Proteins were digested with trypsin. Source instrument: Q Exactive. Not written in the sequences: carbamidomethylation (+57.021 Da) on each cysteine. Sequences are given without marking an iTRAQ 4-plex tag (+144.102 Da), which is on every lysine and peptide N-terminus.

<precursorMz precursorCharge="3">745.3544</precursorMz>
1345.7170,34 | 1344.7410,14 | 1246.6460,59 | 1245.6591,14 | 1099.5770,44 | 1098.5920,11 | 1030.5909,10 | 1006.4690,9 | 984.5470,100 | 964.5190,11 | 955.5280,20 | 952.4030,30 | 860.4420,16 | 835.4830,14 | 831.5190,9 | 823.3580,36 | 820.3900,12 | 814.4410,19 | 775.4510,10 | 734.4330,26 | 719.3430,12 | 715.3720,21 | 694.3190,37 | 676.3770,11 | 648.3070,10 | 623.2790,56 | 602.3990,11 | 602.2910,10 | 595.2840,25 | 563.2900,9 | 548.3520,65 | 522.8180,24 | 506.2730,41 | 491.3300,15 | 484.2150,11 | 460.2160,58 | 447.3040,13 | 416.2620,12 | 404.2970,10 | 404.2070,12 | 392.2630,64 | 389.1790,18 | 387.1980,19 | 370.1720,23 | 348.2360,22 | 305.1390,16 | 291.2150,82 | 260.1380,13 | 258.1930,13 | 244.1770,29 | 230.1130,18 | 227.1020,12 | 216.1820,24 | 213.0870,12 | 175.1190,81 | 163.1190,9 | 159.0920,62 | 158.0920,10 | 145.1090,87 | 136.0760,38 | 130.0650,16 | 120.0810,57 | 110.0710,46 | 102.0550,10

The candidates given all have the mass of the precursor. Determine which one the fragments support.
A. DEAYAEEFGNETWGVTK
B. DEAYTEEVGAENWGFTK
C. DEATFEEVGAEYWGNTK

Answer: A
Match counts for b and y ions: 14 for A, 6 for B and 5 for C.

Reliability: high, 99%
Explained peaks: y1 +K (291.2150), y2 +T (392.2630), y3 +V (491.3300), y4 +G (548.3520), y5 +W (734.4330), y6 +T (835.4830), y7 +E (964.5190), b1 +D (260.1380), b2 +E (389.1790), b3 +A (460.2160), b4 +Y (623.2790), b5 +A (694.3190), b6 +E (823.3580), b7 +E (952.4030), a4 (595.2840), immonium E (102.0550), immonium F (120.0810), immonium Y (136.0760), immonium W (159.0920), cleaved tag (145.1090)